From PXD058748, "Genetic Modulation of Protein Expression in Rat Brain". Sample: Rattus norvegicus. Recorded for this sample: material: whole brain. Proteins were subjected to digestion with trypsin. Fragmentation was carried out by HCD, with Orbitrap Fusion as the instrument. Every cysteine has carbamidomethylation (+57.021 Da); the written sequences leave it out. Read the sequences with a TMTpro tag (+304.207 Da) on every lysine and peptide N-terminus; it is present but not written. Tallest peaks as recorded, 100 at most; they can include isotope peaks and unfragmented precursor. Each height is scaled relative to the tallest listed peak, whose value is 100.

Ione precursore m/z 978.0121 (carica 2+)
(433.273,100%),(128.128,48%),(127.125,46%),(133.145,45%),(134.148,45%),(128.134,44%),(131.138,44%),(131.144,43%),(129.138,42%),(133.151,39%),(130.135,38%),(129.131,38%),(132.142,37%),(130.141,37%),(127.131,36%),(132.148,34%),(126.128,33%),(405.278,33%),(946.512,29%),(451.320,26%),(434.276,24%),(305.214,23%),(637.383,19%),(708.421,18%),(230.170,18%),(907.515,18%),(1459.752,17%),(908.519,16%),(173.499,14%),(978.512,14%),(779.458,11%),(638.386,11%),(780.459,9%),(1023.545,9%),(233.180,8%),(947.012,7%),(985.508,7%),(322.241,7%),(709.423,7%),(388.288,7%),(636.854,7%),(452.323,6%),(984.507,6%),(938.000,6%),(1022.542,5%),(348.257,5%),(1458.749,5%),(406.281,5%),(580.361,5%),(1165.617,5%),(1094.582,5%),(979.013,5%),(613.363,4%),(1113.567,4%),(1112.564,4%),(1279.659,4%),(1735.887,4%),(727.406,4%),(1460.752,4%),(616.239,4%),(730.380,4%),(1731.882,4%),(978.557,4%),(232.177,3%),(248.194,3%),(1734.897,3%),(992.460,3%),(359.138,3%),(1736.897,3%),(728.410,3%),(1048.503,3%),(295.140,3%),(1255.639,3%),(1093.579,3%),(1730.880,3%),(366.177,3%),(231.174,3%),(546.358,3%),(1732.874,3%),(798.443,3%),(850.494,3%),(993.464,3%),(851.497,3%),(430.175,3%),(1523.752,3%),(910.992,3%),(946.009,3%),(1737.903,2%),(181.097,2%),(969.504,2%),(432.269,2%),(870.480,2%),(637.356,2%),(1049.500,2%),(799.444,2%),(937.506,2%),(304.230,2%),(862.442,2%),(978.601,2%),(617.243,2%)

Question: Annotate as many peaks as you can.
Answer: y1 451.320 | y2 580.361 | y3 637.383 | y4 708.421 | y5 779.458 | y6 850.494 | y7 907.515 | y8 1022.542 | y9 1093.579 | b1 433.273 | b5 862.442 | b7 1048.503 | y13-CH4SO 1458.749 | b3-CH4SO 613.363 | b4-CH4SO 727.406 | b5-CH4SO 798.443 | b7-CH4SO 984.507 | b9-CH4SO 1112.564 | a1 405.278 | prec-CH4SO++ 946.009 | prec-NH3++ 969.504 | int(PM(ox)N) 359.138 | int(PM(ox)NA) 430.175 | int(PM(ox)NAAD) 616.239 | tag ion 305.214 | reporter ion 126.128 | reporter ion 127.125 | reporter ion 127.131 | reporter ion 128.128 | reporter ion 128.134 | reporter ion 129.131 | reporter ion 129.138 | reporter ion 130.135 | reporter ion 130.141 | reporter ion 131.138 | reporter ion 131.144 | reporter ion 132.142 | reporter ion 132.148 | reporter ion 133.145 | reporter ion 133.151 | reporter ion 134.148 | a1 isotope 406.281 | b1 isotope 434.276 | y1 isotope 452.323 | int(PM(ox)NAAD) isotope 617.243 | y3 isotope 638.386 | y4 isotope 709.423 | b4-CH4SO isotope 728.410 | y5 isotope 780.459 | b5-CH4SO isotope 799.444 | y6 isotope 851.497 | y7 isotope 908.519 | b7-CH4SO isotope 985.508 | b7 isotope 1049.500 | b9-CH4SO isotope 1113.567

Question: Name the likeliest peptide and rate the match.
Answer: QPM(ox)NAADGAAAGEK (99%)

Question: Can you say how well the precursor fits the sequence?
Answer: With a calculated m/z of 978.0110, the error comes to +1.1 ppm.

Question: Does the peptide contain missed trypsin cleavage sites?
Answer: No, none.